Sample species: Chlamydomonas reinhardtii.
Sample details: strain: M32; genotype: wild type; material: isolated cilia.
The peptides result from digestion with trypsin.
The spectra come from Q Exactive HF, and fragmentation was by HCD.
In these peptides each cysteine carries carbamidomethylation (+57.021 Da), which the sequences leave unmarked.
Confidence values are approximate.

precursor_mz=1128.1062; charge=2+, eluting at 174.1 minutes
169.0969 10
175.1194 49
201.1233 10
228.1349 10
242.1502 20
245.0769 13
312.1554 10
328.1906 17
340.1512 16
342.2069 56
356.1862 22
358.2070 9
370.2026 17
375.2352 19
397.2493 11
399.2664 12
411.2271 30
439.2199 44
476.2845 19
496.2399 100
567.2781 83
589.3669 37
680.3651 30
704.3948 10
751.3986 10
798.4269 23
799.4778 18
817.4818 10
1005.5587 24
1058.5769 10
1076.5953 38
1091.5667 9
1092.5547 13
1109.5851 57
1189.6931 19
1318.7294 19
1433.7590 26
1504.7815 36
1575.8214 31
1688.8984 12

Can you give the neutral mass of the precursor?
Evaluating 2 × (m/z − 1.00728) gives 2254.198 Da.

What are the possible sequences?
[Gln->pyro-Glu]-QDLVGALAADEIASTLDLTSIR - high, 99%

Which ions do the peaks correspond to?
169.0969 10 none
175.1194 49 y(1)
201.1233 10 int(SI)
228.1349 10 int(VGA)
242.1502 20 int(GAL)
245.0769 13 int(DE)
312.1554 10 a(3)
328.1906 17 none
340.1512 16 b(3)
342.2069 56 none
356.1862 22 none
358.2070 9 y(3)-17
370.2026 17 none
375.2352 19 y(3)
397.2493 11 none
399.2664 12 none
411.2271 30 a(4)
439.2199 44 b(4)
476.2845 19 y(4)
496.2399 100 b(5)
567.2781 83 b(6)
589.3669 37 y(5)
680.3651 30 b(7)
704.3948 10 y(6)
751.3986 10 b(8)
798.4269 23 none
799.4778 18 none
817.4818 10 y(7)
1005.5587 24 y(9)
1058.5769 10 y(10)-18
1076.5953 38 y(10)
1091.5667 9 none
1092.5547 13 none
1109.5851 57 none
1189.6931 19 y(11)
1318.7294 19 y(12)
1433.7590 26 y(13)
1504.7815 36 y(14)
1575.8214 31 y(15)
1688.8984 12 y(16)